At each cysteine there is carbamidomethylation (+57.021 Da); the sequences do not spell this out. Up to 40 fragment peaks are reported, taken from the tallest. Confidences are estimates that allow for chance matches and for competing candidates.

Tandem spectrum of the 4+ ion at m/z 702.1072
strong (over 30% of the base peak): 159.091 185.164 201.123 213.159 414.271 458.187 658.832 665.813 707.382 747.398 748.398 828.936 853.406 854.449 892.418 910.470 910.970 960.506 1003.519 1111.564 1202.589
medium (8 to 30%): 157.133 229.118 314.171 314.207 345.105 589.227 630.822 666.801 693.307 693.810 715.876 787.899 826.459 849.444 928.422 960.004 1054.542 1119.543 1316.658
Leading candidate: QEDLVNTSVYNILHEEDRKDFLK (60%)
Observed mass: 2804.400 Da
Peak labels: 1316.658 y10; 658.832 y10++; 828.936 y13++; 910.470 y14++; 960.004 y15++; 1003.519 y16++; 910.970 y14++ iso1; 960.506 y15++ iso1

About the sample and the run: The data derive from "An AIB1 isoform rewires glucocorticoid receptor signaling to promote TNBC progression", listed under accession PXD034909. Organism(s): Homo sapiens. HEK-293T cells transfected with AIB1∆5 cDNA; anti-AIB1 immunoprecipitation, SDS elution, S-Trap Lys-C/trypsin digestion; nanoAcquity C18 150-min gradient, Orbitrap Fusion Lumos DDA with HCD. Experimental condition: strain: HEK-293T; material: cells; genotype: transient overexpression of murine AIB1 exon 5 skipped isoform (AIB1∆5); time: 24 h after transfection; treatment: pull-down with anti-AIB1 antibody; extract: AIB1 immunoprecipitate. The enzyme used for digestion was trypsin. Recorded with HCD fragmentation (instrument: Orbitrap Fusion Lumos).